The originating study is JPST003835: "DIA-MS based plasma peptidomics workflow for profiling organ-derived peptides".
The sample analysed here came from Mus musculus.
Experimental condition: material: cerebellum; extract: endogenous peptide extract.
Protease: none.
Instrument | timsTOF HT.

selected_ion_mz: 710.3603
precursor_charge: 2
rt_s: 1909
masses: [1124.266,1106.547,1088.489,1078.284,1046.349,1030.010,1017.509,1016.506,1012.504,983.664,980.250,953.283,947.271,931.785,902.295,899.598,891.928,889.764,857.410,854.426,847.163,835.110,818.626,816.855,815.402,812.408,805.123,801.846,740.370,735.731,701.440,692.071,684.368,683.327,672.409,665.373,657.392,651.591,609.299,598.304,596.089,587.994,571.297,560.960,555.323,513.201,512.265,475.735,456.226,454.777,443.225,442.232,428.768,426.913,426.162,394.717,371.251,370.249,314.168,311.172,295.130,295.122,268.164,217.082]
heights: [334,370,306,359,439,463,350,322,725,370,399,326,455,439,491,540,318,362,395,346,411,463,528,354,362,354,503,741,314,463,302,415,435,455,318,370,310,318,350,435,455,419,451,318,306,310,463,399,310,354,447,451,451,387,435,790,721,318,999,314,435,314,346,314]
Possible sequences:
* [Acetyl]-ASLQQGEKQLFE [90%]
Elemental formula: C62H98N16O22 | Precursor error: +1.3 ppm | Matched intensity: 12% | Bonds covered: 4 of 11 | Source protein: Serine/arginine repetitive matrix protein 4 (Srrm4, Q8BKA3) | Species: Mus musculus | Neutral mass: 1418.706 Da | Stretches of unproven order: A1-L3, Q5-Q9, F11-E12
Marked peaks:
314.168: b3
1012.504: b9
442.232: b4
295.130: y2
1106.547: y9
609.299: b6-H2O